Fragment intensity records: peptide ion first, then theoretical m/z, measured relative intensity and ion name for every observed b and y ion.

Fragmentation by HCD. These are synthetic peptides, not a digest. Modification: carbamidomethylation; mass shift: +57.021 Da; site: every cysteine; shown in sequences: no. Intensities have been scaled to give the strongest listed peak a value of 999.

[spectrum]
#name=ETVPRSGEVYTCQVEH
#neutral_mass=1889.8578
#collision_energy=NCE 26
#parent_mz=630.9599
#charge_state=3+
# mz	Relative	label
156.077	386	y1
231.098	146	b2
285.119	178	y2
330.166	21	b3
336.642	139	y5²⁺
364.190	12	b7²⁺
384.188	157	y3
387.166	305	y6²⁺
428.712	25	b8²⁺
468.698	309	y7²⁺
478.246	46	b9²⁺
512.246	168	y4
518.232	33	y8²⁺
559.777	27	b10²⁺
610.301	32	b11²⁺
672.277	609	y5
727.373	18	b7
732.830	25	y12²⁺
773.325	962	y6
781.357	999	y13²⁺
830.891	314	y14²⁺
856.416	254	b8
868.401	9	b15²⁺
881.415	72	y15²⁺
936.388	417	y7
955.484	356	b9
1035.456	31	y8
1118.548	95	b10
1219.595	18	b11

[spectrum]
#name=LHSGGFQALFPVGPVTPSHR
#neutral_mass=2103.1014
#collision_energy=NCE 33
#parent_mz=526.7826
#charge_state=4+
# mz	Relative	label
175.119	109	y1
248.635	152	y4²⁺
251.150	78	b2
299.159	32	y5²⁺
300.150	47	b6²⁺
312.178	17	y2
338.182	28	b3
349.530	70	y10³⁺
364.180	243	b7²⁺
397.219	129	y7²⁺
399.210	61	y3
399.698	270	b8²⁺
425.730	333	y8²⁺
452.225	89	b5
456.240	66	b9²⁺
475.264	105	y9²⁺
496.263	591	y4
523.791	999	y10²⁺
597.310	708	y5
597.325	708	y11²⁺
599.294	207	b6
689.385	30	y13²⁺
696.379	73	y6
727.352	240	b7
793.432	283	y7
798.389	681	b8
850.453	760	y8
911.473	280	b9
949.521	160	y9
1046.574	84	y10
1058.542	69	b10

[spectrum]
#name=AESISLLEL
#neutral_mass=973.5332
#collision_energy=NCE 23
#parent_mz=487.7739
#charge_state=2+
# mz	Relative	label
132.102	999	y1
201.087	215	b2
261.145	260	y2
488.235	322	b5
601.319	200	b6
843.446	275	b8

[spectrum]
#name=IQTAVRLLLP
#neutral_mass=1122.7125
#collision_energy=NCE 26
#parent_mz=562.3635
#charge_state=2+
# mz	Relative	label
116.071	890	y1
229.155	305	y2
242.150	494	b2
391.748	183	b7²⁺
448.290	244	b8²⁺
504.832	166	b9²⁺
781.529	159	y7
882.577	950	y8
895.572	671	b8
1008.656	999	b9

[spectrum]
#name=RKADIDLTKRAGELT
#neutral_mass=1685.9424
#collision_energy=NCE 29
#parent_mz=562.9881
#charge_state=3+
# mz	Relative	label
120.066	507	y1
233.150	132	y2
236.137	51	b4²⁺
285.203	15	b2
292.679	37	b5²⁺
350.193	249	b6²⁺
387.727	42	y7²⁺
406.735	114	b7²⁺
438.251	93	y8²⁺
457.259	61	b8²⁺
471.267	430	b4
490.251	17	y5
494.793	441	y9²⁺
521.306	27	b9²⁺
552.306	54	y10²⁺
584.352	81	b5
599.357	89	b10²⁺
608.848	279	y11²⁺
634.875	48	b11²⁺
646.352	130	y6
663.386	65	b12²⁺
699.378	560	b6
727.907	999	b13²⁺
765.928	21	y14²⁺
774.447	183	y7
784.449	582	b14²⁺
812.462	72	b7
875.495	192	y8
913.510	32	b8
988.579	48	y9
1103.605	22	y10